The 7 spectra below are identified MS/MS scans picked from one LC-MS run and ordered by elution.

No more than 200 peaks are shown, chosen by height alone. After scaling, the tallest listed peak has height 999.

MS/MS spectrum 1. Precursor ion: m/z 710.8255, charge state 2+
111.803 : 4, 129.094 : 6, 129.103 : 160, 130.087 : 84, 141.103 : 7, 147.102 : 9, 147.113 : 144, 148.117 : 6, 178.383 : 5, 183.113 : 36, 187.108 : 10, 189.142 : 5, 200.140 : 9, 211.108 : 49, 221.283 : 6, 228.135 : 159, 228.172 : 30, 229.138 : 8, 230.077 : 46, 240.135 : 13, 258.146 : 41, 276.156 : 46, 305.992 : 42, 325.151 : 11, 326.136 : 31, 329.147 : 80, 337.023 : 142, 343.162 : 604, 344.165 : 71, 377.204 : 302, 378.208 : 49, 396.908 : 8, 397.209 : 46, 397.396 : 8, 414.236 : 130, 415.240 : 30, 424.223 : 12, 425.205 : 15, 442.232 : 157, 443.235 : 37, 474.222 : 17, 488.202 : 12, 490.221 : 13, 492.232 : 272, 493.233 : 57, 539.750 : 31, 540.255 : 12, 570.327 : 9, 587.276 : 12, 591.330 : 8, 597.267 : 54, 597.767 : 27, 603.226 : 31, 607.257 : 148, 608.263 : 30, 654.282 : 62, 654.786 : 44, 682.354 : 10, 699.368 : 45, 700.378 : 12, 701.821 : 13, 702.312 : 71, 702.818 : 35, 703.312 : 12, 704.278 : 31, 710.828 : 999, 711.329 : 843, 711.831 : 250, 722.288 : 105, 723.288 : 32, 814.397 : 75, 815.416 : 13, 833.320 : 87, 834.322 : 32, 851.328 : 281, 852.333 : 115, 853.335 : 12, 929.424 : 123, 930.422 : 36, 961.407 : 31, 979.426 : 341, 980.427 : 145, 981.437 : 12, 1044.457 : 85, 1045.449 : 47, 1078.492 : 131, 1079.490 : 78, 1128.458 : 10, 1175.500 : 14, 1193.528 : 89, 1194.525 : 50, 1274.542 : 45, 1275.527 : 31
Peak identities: 147.113 -> y_1, 276.156 -> y_2, 377.204 -> y_3, 492.232 -> y_4, 607.257 -> y_5, 722.288 -> y_6, 851.328 -> y_7, 979.426 -> y_8, 490.221 -> y_8 2+, 1078.492 -> y_9, 539.750 -> y_9 2+, 1193.528 -> y_10, 597.267 -> y_10 2+, 654.282 -> y_11 2+, 228.135 -> b_2, 343.162 -> b_3, 442.232 -> b_4, 570.327 -> b_5, 699.368 -> b_6, 814.397 -> b_7, 929.424 -> b_8, 1044.457 -> b_9, 1274.542 -> b_11, 129.103 -> y_1-H2O, 130.087 -> y_1-NH3, 258.146 -> y_2-H2O, 474.222 -> y_4-H2O, 704.278 -> y_6-H2O, 833.320 -> y_7-H2O, 961.407 -> y_8-H2O, 1175.500 -> y_10-H2O, 211.108 -> b_2-NH3, 325.151 -> b_3-H2O, 326.136 -> b_3-NH3, 424.223 -> b_4-H2O, 425.205 -> b_4-NH3, 200.140 -> a_2, 414.236 -> a_4, 701.821 -> prec-H2O 2+, 702.312 -> prec-NH3 2+, 710.828 -> prec 2+, 228.172 -> internal-VK, 230.077 -> internal-ND, 329.147 -> internal-NDV, 488.202 -> internal-KEDD, 148.117 -> y_1 iso1, 229.138 -> b_2 iso1, 344.165 -> b_3 iso1, 378.208 -> y_3 iso1, 415.240 -> a_4 iso1, 443.235 -> b_4 iso1, 493.233 -> y_4 iso1, 540.255 -> y_9 2+ iso1, 597.767 -> y_10 2+ iso1, 608.263 -> y_5 iso1, 654.786 -> y_11 2+ iso1, 700.378 -> b_6 iso1, 702.818 -> prec-NH3 2+ iso1, 711.329 -> prec 2+ iso1, 711.831 -> prec 2+ iso2, 723.288 -> y_6 iso1, 834.322 -> y_7-H2O iso1, 852.333 -> y_7 iso1, 853.335 -> y_7 iso2, 930.422 -> b_8 iso1, 980.427 -> y_8 iso1, 981.437 -> y_8 iso2, 1079.490 -> y_9 iso1, 1194.525 -> y_10 iso1
Rank 1: INDVKEDDDTEK
Posterior probability: 99%
Lower-ranked matches: nothing close

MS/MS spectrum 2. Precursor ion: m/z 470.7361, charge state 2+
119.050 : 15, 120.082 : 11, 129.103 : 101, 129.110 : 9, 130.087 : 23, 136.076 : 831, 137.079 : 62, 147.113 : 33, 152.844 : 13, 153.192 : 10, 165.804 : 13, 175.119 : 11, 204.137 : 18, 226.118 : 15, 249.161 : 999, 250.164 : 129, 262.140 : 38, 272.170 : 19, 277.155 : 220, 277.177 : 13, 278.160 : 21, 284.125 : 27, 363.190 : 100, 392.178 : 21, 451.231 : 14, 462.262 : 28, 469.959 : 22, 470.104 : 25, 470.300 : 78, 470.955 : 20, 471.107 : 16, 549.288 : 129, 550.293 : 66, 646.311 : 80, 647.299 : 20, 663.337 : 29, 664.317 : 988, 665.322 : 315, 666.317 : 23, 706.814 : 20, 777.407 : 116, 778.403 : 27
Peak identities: 147.113 -> y_1, 262.140 -> y_2, 363.190 -> y_3, 462.262 -> y_4, 549.288 -> y_5, 664.317 -> y_6, 777.407 -> y_7, 277.155 -> b_2, 392.178 -> b_3, 129.103 -> y_1-H2O, 130.087 -> y_1-NH3, 646.311 -> y_6-H2O, 249.161 -> a_2, 136.076 -> imm Y, 137.079 -> imm Y iso1, 250.164 -> a_2 iso1, 278.160 -> b_2 iso1, 550.293 -> y_5 iso1, 665.322 -> y_6 iso1
Rank 1: YLDSVTN[Deamidated]K
Posterior probability: 99%
Lower-ranked matches: nothing close

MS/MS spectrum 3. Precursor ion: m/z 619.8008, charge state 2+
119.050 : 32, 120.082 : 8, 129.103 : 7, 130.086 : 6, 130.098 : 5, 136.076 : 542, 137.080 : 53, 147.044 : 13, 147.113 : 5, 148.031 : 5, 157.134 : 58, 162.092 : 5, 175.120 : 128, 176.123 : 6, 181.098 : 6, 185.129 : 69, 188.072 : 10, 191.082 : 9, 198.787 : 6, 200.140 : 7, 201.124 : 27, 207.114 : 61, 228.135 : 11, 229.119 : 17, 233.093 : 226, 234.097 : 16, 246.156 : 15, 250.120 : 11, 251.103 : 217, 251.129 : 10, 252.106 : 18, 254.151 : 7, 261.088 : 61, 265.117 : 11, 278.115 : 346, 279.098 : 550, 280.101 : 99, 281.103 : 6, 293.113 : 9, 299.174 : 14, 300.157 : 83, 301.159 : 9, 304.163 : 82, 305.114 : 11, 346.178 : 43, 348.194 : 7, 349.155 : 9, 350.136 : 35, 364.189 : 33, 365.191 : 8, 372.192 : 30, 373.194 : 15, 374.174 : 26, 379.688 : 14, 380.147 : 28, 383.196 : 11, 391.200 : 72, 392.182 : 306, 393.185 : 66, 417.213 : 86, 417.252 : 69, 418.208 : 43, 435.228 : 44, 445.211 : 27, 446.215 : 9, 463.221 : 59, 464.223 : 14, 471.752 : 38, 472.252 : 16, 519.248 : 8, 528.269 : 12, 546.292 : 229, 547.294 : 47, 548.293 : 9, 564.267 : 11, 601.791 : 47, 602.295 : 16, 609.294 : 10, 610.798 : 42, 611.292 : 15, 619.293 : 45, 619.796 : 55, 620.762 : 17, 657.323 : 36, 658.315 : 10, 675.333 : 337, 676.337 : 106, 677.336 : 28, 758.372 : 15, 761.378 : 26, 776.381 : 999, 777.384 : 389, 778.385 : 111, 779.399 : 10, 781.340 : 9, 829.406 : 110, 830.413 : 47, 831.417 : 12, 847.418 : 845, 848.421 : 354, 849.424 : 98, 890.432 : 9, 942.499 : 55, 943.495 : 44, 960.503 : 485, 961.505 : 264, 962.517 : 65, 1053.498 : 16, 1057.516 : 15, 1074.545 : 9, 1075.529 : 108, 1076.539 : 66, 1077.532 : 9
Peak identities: 175.120 -> y_1, 304.163 -> y_2, 546.292 -> y_4, 675.333 -> y_5, 776.381 -> y_6, 847.418 -> y_7, 960.503 -> y_8, 1075.529 -> y_9, 279.098 -> b_2, 392.182 -> b_3, 463.221 -> b_4, 564.267 -> b_5, 657.323 -> y_5-H2O, 758.372 -> y_6-H2O, 379.688 -> y_6-H2O 2+, 829.406 -> y_7-H2O, 942.499 -> y_8-H2O, 471.752 -> y_8-H2O 2+, 1057.516 -> y_9-H2O, 261.088 -> b_2-H2O, 374.174 -> b_3-H2O, 445.211 -> b_4-H2O, 251.103 -> a_2, 364.189 -> a_3, 435.228 -> a_4, 610.798 -> prec-H2O 2+, 157.134 -> internal-LA-CO, 185.129 -> internal-LA, 201.124 -> internal-N[Deamidated]L-CO, 229.119 -> internal-N[Deamidated]L, 300.157 -> internal-N[Deamidated]LA, 136.076 -> imm Y, 137.080 -> imm Y iso1, 176.123 -> y_1 iso1, 252.106 -> a_2 iso1, 280.101 -> b_2 iso1, 281.103 -> b_2 iso2, 301.159 -> internal-N[Deamidated]LA iso1, 365.191 -> a_3 iso1, 393.185 -> b_3 iso1, 446.215 -> b_4-H2O iso1, 464.223 -> b_4 iso1, 472.252 -> y_8-H2O 2+ iso1, 547.294 -> y_4 iso1, 548.293 -> y_4 iso2, 676.337 -> y_5 iso1, 677.336 -> y_5 iso2, 777.384 -> y_6 iso1, 778.385 -> y_6 iso2, 830.413 -> y_7-H2O iso1, 831.417 -> y_7-H2O iso2, 848.421 -> y_7 iso1, 849.424 -> y_7 iso2, 943.495 -> y_8-H2O iso1, 961.505 -> y_8 iso1, 962.517 -> y_8 iso2, 1076.539 -> y_9 iso1
Rank 1: YN[Deamidated]LATEEIER
Posterior probability: 99%
Lower-ranked matches: nothing close

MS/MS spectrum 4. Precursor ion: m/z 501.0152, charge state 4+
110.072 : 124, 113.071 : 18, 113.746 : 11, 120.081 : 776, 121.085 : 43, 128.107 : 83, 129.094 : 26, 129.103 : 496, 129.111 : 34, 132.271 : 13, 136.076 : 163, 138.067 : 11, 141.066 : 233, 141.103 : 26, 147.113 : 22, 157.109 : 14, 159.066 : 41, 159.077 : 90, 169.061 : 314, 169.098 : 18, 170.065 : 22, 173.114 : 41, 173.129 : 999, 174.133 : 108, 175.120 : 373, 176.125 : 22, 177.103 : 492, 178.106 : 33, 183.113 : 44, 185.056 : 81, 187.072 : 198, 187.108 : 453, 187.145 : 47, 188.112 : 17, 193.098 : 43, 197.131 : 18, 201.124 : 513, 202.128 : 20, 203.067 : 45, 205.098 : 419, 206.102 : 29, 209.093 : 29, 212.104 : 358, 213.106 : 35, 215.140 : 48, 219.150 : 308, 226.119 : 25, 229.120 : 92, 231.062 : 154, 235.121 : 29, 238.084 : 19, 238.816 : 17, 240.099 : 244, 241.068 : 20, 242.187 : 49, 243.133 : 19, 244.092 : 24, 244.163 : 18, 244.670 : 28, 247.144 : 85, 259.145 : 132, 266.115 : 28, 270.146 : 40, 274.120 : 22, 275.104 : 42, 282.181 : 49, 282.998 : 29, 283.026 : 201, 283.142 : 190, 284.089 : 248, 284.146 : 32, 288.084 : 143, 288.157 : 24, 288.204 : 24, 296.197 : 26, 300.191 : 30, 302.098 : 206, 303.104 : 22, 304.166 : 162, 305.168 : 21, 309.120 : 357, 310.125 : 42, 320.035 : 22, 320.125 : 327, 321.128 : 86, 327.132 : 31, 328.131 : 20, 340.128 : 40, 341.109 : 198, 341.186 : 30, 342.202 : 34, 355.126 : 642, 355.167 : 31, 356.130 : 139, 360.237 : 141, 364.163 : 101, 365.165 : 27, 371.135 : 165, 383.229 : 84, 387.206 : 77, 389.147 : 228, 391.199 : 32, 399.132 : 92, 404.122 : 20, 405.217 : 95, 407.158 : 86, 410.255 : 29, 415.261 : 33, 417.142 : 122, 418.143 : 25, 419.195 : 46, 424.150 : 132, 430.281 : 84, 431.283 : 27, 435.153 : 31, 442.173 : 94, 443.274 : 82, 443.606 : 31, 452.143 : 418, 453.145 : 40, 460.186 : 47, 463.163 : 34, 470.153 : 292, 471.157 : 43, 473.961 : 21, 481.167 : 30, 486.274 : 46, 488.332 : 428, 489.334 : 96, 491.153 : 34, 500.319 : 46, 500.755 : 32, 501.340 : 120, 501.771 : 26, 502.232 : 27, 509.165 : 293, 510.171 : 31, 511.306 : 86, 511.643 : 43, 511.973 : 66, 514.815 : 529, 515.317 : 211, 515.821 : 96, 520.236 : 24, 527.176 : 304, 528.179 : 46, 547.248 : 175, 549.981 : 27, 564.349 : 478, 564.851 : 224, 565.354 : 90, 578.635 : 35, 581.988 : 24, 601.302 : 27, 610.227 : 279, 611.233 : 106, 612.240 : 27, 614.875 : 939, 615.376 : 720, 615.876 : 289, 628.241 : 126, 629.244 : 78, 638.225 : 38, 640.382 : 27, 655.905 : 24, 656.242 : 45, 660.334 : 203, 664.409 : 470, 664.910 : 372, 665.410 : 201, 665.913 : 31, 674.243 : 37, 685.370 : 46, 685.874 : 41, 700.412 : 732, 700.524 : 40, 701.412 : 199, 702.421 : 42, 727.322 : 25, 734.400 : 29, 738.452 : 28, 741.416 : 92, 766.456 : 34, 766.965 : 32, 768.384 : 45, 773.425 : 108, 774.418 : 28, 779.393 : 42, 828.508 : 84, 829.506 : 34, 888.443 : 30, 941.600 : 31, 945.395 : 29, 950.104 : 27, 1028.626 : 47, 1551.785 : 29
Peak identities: 175.120 -> y_1, 360.237 -> y_3, 488.332 -> y_4, 244.670 -> y_4 2+, 700.412 -> y_6, 828.508 -> y_7, 941.600 -> y_8, 1028.626 -> y_9, 514.815 -> y_9 2+, 564.349 -> y_10 2+, 614.875 -> y_11 2+, 410.255 -> y_11 3+, 664.409 -> y_12 2+, 443.274 -> y_12 3+, 766.456 -> y_14 2+, 511.306 -> y_14 3+, 169.061 -> b_2, 240.099 -> b_3, 355.126 -> b_4, 470.153 -> b_5, 527.176 -> b_6, 674.243 -> b_7, 157.109 -> y_1-H2O, 452.143 -> b_5-H2O, 509.165 -> b_6-H2O, 141.066 -> a_2, 212.104 -> a_3, 327.132 -> a_4, 159.077 -> internal-AD-CO, 169.098 -> internal-VS-H2O, 173.129 -> internal-VT-CO, 177.103 -> internal-GF-CO, 183.113 -> internal-VT-H2O, 187.072 -> internal-AD, 187.108 -> internal-VS, 201.124 -> internal-VT, 203.067 -> internal-DD-CO, 205.098 -> internal-GF, 219.150 -> internal-FV-CO, 231.062 -> internal-DD, 242.187 -> internal-LK, 244.092 -> internal-GAD, 247.144 -> internal-FV, 270.146 -> internal-TVS-H2O, 282.181 -> internal-VTV-H2O, 288.084 -> internal-DDG, 288.157 -> internal-TVS, 300.191 -> internal-VTV, 302.098 -> internal-ADD, 304.166 -> internal-GFV, 320.125 -> internal-DGF, 341.186 -> internal-KPD, 405.217 -> internal-GFVT, 419.195 -> internal-DGFV, 435.153 -> internal-DDGF, 120.081 -> imm F, 121.085 -> imm F iso1, 170.065 -> b_2 iso1, 174.133 -> internal-VT-CO iso1, 176.125 -> y_1 iso1, 178.106 -> internal-GF-CO iso1, 188.112 -> internal-VS iso1, 202.128 -> internal-VT iso1, 206.102 -> internal-GF iso1, 213.106 -> a_3 iso1, 303.104 -> internal-ADD iso1, 305.168 -> internal-GFV iso1, 321.128 -> internal-DGF iso1, 356.130 -> b_4 iso1, 443.606 -> y_12 3+ iso1, 453.145 -> b_5-H2O iso1, 471.157 -> b_5 iso1, 489.334 -> y_4 iso1, 510.171 -> b_6-H2O iso1, 511.643 -> y_14 3+ iso1, 511.973 -> y_14 3+ iso2, 515.317 -> y_9 2+ iso1, 515.821 -> y_9 2+ iso2, 528.179 -> b_6 iso1, 564.851 -> y_10 2+ iso1, 565.354 -> y_10 2+ iso2, 615.376 -> y_11 2+ iso1, 615.876 -> y_11 2+ iso2, 664.910 -> y_12 2+ iso1, 665.410 -> y_12 2+ iso2, 665.913 -> y_12 2+ iso3, 701.412 -> y_6 iso1, 702.421 -> y_6 iso2, 766.965 -> y_14 2+ iso1, 829.506 -> y_7 iso1
Rank 1: [Gln->pyro-Glu]-QGADDGFVTVSLKPDKGKR
Posterior probability: 99%
Lower-ranked matches: nothing close

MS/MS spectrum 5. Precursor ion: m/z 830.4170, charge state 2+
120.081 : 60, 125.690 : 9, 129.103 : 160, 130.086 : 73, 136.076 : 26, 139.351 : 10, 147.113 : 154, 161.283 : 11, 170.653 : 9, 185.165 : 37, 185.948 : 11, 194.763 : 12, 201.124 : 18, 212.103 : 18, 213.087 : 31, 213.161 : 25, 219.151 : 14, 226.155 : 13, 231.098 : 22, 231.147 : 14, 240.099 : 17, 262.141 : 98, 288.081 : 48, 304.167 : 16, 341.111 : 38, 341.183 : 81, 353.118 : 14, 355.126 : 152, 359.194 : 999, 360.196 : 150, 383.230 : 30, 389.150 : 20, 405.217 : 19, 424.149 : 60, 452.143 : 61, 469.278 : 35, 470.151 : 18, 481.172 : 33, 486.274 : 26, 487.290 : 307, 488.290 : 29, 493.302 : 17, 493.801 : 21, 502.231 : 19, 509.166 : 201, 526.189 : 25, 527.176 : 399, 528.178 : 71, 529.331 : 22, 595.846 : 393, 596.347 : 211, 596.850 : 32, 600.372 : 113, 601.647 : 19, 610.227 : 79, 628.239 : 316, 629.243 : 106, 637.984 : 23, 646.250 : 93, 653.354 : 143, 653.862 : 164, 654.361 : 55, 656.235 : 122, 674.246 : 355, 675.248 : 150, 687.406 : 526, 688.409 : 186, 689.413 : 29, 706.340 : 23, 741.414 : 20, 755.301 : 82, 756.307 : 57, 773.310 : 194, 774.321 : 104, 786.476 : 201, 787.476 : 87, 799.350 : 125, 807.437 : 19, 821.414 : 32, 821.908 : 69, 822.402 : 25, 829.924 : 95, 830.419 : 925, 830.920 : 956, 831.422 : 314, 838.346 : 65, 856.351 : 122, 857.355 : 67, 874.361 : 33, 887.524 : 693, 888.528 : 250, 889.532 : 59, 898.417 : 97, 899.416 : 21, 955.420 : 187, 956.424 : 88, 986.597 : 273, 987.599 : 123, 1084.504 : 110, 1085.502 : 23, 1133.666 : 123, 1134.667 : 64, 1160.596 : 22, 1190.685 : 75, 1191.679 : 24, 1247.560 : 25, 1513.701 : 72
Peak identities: 147.113 -> y_1, 262.141 -> y_2, 359.194 -> y_3, 487.290 -> y_4, 600.372 -> y_5, 687.406 -> y_6, 786.476 -> y_7, 887.524 -> y_8, 986.597 -> y_9, 493.801 -> y_9 2+, 1133.666 -> y_10, 1190.685 -> y_11, 595.846 -> y_11 2+, 653.354 -> y_12 2+, 240.099 -> b_3, 355.126 -> b_4, 470.151 -> b_5, 527.176 -> b_6, 674.246 -> b_7, 773.310 -> b_8, 874.361 -> b_9, 129.103 -> y_1-H2O, 130.086 -> y_1-NH3, 341.183 -> y_3-H2O, 469.278 -> y_4-H2O, 452.143 -> b_5-H2O, 509.166 -> b_6-H2O, 656.235 -> b_7-H2O, 755.301 -> b_8-H2O, 856.351 -> b_9-H2O, 955.420 -> b_10-H2O, 212.103 -> a_3, 646.250 -> a_7, 821.414 -> prec-H2O 2+, 821.908 -> prec-NH3 2+, 830.419 -> prec 2+, 201.124 -> internal-VT, 213.087 -> internal-PD, 226.155 -> internal-KP, 288.081 -> internal-DDG, 304.167 -> internal-GFV, 405.217 -> internal-GFVT, 120.081 -> imm F, 360.196 -> y_3 iso1, 488.290 -> y_4 iso1, 528.178 -> b_6 iso1, 596.347 -> y_11 2+ iso1, 596.850 -> y_11 2+ iso2, 675.248 -> b_7 iso1, 688.409 -> y_6 iso1, 689.413 -> y_6 iso2, 756.307 -> b_8-H2O iso1, 774.321 -> b_8 iso1, 787.476 -> y_7 iso1, 822.402 -> prec-NH3 2+ iso1, 830.920 -> prec 2+ iso1, 831.422 -> prec 2+ iso2, 857.355 -> b_9-H2O iso1, 888.528 -> y_8 iso1, 889.532 -> y_8 iso2, 956.424 -> b_10-H2O iso1, 987.599 -> y_9 iso1, 1134.667 -> y_10 iso1, 1191.679 -> y_11 iso1
Rank 1: [Gln->pyro-Glu]-QGADDGFVTVSLKPDK
Posterior probability: 99%
Lower-ranked matches: nothing close

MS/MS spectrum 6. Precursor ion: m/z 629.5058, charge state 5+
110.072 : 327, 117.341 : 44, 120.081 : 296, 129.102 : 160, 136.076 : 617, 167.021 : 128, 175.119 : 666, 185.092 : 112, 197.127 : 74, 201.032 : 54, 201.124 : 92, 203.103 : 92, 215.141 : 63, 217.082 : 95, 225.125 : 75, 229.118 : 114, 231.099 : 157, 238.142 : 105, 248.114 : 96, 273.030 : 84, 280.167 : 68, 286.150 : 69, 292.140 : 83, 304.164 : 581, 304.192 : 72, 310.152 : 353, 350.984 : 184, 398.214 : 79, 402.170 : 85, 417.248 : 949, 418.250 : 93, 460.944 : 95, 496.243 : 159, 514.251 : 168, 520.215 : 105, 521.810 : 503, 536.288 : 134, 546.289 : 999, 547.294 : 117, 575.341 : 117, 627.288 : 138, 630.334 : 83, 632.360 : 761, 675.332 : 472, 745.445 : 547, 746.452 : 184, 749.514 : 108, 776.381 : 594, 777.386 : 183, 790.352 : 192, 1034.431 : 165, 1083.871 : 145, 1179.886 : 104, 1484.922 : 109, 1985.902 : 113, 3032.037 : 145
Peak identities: 175.119 -> y_1, 304.164 -> y_2, 417.248 -> y_3, 546.289 -> y_4, 675.332 -> y_5, 776.381 -> y_6, 310.152 -> b_3, 627.288 -> b_6, 790.352 -> b_7, 1034.431 -> b_9, 286.150 -> y_2-H2O, 292.140 -> b_3-H2O, 201.124 -> internal-DL-CO, 203.103 -> internal-TE-CO, 229.118 -> internal-DL, 231.099 -> internal-TE, 110.072 -> imm H, 136.076 -> imm Y, 418.250 -> y_3 iso1, 547.294 -> y_4 iso1, 777.386 -> y_6 iso1
Rank 1: ATHPGYYEDLVEKSMGKYNLATEEIER
Posterior probability: 90%
Lower-ranked matches: nothing close

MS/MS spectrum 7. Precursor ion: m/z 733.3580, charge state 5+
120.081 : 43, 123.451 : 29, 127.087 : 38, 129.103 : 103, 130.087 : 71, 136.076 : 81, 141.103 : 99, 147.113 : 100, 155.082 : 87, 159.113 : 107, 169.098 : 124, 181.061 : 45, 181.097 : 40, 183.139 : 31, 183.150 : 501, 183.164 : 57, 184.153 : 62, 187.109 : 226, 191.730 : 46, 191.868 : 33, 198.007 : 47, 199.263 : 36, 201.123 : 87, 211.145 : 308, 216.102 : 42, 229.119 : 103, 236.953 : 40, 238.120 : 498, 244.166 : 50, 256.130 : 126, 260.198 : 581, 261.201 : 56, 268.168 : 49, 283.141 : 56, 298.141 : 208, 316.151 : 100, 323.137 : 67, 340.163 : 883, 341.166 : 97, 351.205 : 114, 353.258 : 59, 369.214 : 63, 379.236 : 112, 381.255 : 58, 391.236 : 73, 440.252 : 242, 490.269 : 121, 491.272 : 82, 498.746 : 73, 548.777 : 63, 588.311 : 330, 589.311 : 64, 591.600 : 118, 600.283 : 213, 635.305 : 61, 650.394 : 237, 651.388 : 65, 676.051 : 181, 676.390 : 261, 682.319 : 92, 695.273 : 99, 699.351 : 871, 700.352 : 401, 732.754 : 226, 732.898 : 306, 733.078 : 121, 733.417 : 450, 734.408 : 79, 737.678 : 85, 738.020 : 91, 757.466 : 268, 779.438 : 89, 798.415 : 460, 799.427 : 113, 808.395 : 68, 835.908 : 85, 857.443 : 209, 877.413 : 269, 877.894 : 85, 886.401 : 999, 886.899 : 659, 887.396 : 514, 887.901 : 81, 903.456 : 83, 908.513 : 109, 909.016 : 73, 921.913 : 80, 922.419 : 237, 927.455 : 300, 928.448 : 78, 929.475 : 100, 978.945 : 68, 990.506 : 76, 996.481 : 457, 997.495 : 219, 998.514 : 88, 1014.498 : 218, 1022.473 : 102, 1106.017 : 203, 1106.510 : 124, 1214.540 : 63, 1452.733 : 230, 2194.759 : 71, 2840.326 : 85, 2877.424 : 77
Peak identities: 147.113 -> y_1, 260.198 -> y_2, 635.305 -> y_5, 877.413 -> y_8, 990.506 -> y_9, 886.401 -> y_16 2+, 921.913 -> y_17 2+, 1106.017 -> y_21 2+, 737.678 -> y_21 3+, 155.082 -> b_2, 340.163 -> b_4, 600.283 -> b_6, 699.351 -> b_7, 798.415 -> b_8, 927.455 -> b_9, 1014.498 -> b_10, 1452.733 -> b_14, 129.103 -> y_1-H2O, 130.087 -> y_1-NH3, 877.894 -> y_16-NH3 2+, 323.137 -> b_4-NH3, 682.319 -> b_7-NH3, 996.481 -> b_10-H2O, 127.087 -> a_2, 141.103 -> internal-PA-CO, 159.113 -> internal-SV-CO, 169.098 -> internal-PA, 183.150 -> internal-PL-CO, 187.109 -> internal-SV, 201.123 -> internal-SL, 211.145 -> internal-PL, 229.119 -> internal-VE, 238.120 -> internal-PAS-H2O, 256.130 -> internal-PAS, 283.141 -> internal-PGQ, 298.141 -> internal-VES-H2O, 316.151 -> internal-VES, 369.214 -> internal-LPAS, 379.236 -> internal-PLPA, 440.252 -> internal-PASLA, 136.076 -> imm Y, 184.153 -> internal-PL-CO iso1, 261.201 -> y_2 iso1, 341.166 -> b_4 iso1, 700.352 -> b_7 iso1, 886.899 -> y_16 2+ iso1, 887.396 -> y_16 2+ iso2, 887.901 -> y_16 2+ iso3, 1106.510 -> y_21 2+ iso1
Rank 1: GPGQPYVVESVEPLPASLAPDSEEHSLGGQMEDIK
Posterior probability: 90%
Lower-ranked matches: nothing close

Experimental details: Biological source: Homo sapiens. Digestion enzyme: trypsin. The data were collected using HCD fragmentation.